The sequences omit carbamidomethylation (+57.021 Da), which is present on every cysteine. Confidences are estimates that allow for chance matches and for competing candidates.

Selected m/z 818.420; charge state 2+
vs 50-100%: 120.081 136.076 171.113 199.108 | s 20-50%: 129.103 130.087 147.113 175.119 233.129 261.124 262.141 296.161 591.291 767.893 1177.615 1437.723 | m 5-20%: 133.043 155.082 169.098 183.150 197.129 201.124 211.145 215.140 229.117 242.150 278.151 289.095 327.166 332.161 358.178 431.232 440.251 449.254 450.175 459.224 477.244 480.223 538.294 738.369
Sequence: TPPYPTQIAEYLDK
Probability correct: 0.99
Not ruled out: none close
Modified residues: none | Calculated monoisotopic mass: 1634.8192 Da | Explained intensity: 70% | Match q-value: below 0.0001 | Protein match: ATP-dependent Clp protease ATP-binding subunit clpX-like, mitochondrial (CELE_D2030.2, P90788) | Measured neutral mass: 1634.825 Da
Matched peaks: 129.10 [y1-18]; 130.09 [y1-17]; 136.08 [immonium Y]; 147.11 [y1]; 171.11 [a2]; 199.11 [b2]; 201.12 [internal LD-28]; 229.12 [internal LD]; 233.13 [internal PY-28]; 242.15 [internal QI]; 261.12 [internal PY]; 262.14 [y2]; 278.15 [b3-18]; 296.16 [b3]; 327.17 [internal PTQ]; 358.18 [internal PPY]; 431.23 [a4]; 440.25 [internal PTQI]; 459.22 [b4]; 538.29 [y4]; 738.37 [y6]; 767.89 [y13^2]; 1177.62 [y10]; 1437.72 [y12]

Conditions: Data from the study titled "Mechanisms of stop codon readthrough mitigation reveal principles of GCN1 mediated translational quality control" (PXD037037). Species in the dataset: Caenorhabditis elegans and Homo sapiens. Digestion was done with trypsin. Instrument: Q Exactive HF; fragmentation: HCD.